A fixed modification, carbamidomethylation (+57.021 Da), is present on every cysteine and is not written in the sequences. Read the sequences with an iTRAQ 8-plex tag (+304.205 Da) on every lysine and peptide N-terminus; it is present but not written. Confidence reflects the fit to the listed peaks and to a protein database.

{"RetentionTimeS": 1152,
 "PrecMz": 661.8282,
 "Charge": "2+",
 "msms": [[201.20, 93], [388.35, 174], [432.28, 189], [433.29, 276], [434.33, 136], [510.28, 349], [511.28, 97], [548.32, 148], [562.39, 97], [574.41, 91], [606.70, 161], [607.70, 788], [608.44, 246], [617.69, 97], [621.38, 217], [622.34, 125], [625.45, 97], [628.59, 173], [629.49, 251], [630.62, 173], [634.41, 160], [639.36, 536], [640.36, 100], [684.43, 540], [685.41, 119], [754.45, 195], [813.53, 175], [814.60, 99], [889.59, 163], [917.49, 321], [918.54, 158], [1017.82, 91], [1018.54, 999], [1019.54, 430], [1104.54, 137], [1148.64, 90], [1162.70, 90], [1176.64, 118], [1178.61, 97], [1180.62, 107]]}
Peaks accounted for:
510.28: y4
511.28: y4 isotope
621.38: y5-H2O
639.36: y5
640.36: y5 isotope
684.43: b3
685.41: b3 isotope
754.45: y6
813.53: b4
814.60: b4 isotope
917.49: y7
918.54: y7 isotope
1148.64: b7
Best hit: TYDETYAR - 0.99
Chemical formula: C51[13C]7H87N14[15N]O20 | Monoisotopic mass: 1321.6457 Da | Precursor error: -2.9 ppm | Intensity explained: 34% | Bond coverage: 5 of 7 | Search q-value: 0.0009 | Observed mass: 1321.642 Da | Order taken from the database: T5-A7

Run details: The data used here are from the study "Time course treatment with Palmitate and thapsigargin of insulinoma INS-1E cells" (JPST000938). Sampled organism(s): Rattus rattus. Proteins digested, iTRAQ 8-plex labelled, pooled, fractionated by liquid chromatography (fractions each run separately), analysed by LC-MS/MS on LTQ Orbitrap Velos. Sample details: material: INS-1E insulinoma cells; strain: INS-1E. Cleaved with trypsin. Tandem mass spectra were obtained on LTQ Orbitrap Velos by means of CID fragmentation. MS2 resolution: low (0.5 m/z tolerance).